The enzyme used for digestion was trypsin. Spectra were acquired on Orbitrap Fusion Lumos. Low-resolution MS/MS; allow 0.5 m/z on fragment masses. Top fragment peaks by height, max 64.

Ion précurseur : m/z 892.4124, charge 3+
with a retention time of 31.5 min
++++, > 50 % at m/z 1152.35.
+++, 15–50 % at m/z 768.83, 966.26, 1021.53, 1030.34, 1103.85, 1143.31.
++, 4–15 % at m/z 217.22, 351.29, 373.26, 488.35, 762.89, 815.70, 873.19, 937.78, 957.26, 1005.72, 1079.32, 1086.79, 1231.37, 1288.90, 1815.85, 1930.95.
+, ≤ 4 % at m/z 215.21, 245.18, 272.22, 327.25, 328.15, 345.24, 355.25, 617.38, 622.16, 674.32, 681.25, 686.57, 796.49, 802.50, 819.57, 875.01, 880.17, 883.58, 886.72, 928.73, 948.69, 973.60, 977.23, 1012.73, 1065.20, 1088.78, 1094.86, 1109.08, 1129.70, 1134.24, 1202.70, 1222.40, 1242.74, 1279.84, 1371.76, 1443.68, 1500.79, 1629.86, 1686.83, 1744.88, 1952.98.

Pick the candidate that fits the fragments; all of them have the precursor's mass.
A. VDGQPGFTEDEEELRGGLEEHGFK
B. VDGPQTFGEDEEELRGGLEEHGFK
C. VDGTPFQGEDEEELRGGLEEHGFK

Option C. Matched b and y ions per candidate: 25 for A, 27 for B and 29 for C.

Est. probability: 99%
Annotated peaks:
* 215.21 = b2
* 272.22 = b3
* 351.29 = y3
* 355.25 = b4-H2O
* 373.26 = b4
* 488.35 = y4
* 686.57 = y12++
* 768.83 = y20+++
* 802.50 = b8
* 815.70 = y14++
* 873.19 = y15++
* 937.78 = y16++
* 957.26 = y17-H2O++ or b18-NH3++
* 966.26 = y17++
* 973.60 = y9
* 1030.34 = y18++ or b19++
* 1103.85 = y19++
* 1129.70 = y10
* 1143.31 = y20-H2O++
* 1152.35 = y20++
* 1202.70 = y21++
* 1231.37 = y22++
* 1242.74 = y11
* 1288.90 = y23++
* 1371.76 = y12
* 1500.79 = y13
* 1629.86 = y14
* 1744.88 = y15
* 1930.95 = y17